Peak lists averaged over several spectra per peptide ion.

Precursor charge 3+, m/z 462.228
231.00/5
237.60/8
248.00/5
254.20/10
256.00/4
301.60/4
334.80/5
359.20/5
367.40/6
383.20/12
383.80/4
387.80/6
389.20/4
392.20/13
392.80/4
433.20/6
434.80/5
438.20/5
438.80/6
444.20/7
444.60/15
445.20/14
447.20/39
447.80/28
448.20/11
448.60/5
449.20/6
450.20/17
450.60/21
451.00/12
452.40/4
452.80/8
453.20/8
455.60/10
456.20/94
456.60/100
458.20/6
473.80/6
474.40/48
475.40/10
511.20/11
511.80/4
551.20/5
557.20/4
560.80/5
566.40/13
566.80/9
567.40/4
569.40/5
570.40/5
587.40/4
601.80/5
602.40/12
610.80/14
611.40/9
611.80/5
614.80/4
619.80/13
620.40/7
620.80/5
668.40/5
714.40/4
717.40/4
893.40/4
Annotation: y4+ (474.40); y4++ (237.60); y5+ (602.40); y6+ (717.40); y7++ (387.80); y8++ (445.20); y10++ (566.40); b2+ (254.20); b3+ (367.40); b5+ (611.40); b6+ (668.40); b6++ (334.80); b7++ (392.20); b10++ (569.40); b11++ (619.80); b7-H2O++ (383.20); b8-H2O++ (447.20); b11-H2O++ (610.80); y4+ M+1 (475.40)
Sequence: RPLEDGDQPETK, very strong
Bonds covered: 9 of 11
Residues whose order the peaks leave open: R1-P2, P9-E10

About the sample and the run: Derived from Danio rerio. Fragmentation by CID. Fragment masses are of low resolution, good to about 0.5 m/z.